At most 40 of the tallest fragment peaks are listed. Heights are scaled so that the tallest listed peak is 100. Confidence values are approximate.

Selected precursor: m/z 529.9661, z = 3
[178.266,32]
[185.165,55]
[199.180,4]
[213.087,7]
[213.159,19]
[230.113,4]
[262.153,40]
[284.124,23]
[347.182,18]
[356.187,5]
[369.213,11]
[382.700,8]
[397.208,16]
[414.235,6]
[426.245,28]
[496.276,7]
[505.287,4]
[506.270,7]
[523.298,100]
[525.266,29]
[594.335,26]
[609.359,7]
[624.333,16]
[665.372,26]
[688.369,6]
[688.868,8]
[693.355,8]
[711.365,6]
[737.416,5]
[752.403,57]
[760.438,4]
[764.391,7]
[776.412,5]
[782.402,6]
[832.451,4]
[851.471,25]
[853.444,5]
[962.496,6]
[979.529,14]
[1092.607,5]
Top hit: VLPDALQVSAAPPGPR
Confidence: secure
Could also be: n/a
Modified residues: none; Cleavages seen: 9 of 15; Protein: Immunoglobulin superfamily member 8 (IGSF8, A0A8I5N8E1); Protein positions: 151-166; Observed mass: 1586.876 Da; Order taken from the database: V1-L2, P3-A5, P13-R16
Matched peaks: 185.17 a2 | 213.09 PD internal | 213.16 b2 | 230.11 SAA internal | 262.15 y5^2 | 284.12 PDA internal | 397.21 LPDA internal | 426.25 y4 | 496.28 b5 | 506.27 y5-17 | 523.30 y5 | 525.27 PDALQ internal | 594.34 y6 | 609.36 b6 | 624.33 PDALQV internal | 665.37 y7 | 688.37 y14^2 | 688.87 y14^2 isotope | 737.42 b7 | 752.40 y8 | 851.47 y9 | 962.50 y10-17 | 979.53 y10 | 1092.61 y11

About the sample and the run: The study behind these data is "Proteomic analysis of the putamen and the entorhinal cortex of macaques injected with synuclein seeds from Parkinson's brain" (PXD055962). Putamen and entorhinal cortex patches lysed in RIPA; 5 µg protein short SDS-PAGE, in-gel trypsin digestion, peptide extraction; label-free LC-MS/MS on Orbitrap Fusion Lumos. Sample details: organism: Papio (baboon). For digestion, trypsin was used. For these measurements the instrument was Orbitrap Fusion Lumos and fragmentation was done by HCD.